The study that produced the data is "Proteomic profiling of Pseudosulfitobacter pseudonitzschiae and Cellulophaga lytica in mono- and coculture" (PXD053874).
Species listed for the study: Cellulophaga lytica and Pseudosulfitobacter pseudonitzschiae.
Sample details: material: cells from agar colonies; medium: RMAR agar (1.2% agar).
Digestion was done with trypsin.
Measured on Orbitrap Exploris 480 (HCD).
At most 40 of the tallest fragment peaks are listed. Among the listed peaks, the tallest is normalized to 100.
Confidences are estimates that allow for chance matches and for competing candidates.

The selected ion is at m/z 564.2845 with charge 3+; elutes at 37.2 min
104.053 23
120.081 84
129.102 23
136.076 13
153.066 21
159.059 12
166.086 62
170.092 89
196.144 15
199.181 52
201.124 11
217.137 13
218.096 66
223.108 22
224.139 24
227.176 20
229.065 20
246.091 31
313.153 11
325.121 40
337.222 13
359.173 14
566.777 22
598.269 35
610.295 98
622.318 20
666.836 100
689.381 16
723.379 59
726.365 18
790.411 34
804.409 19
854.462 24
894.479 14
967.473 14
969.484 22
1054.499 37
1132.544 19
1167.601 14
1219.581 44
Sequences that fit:
- NMLISYDKKPMGFF (confidence 0.99)
Mass error: +3.4 ppm; Intensity explained: 66%; Bonds covered: 10 of 13; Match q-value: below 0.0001; From protein: Aldehyde Dehydrogenase (Celly_1449, F0RIE5); Protein's organism: Cellulophaga lytica; Neutral mass: 1689.832 Da; Residues the ladder does not order: N1-M2, P10-G12
Peak labels: 166.086 y1; 313.153 y2; 598.269 y5; 726.365 y6; 854.462 y7; 969.484 y8; 1132.544 y9; 566.777 y9++; 1219.581 y10; 610.295 y10++; 666.836 y11++; 723.379 y12++; 246.091 b2; 359.173 b3; 229.065 b2-NH3; 218.096 a2; 199.181 int(LI-CO); 201.124 int(IS); 227.176 int(LI); 104.053 imm. M; 120.081 imm. F; 136.076 imm. Y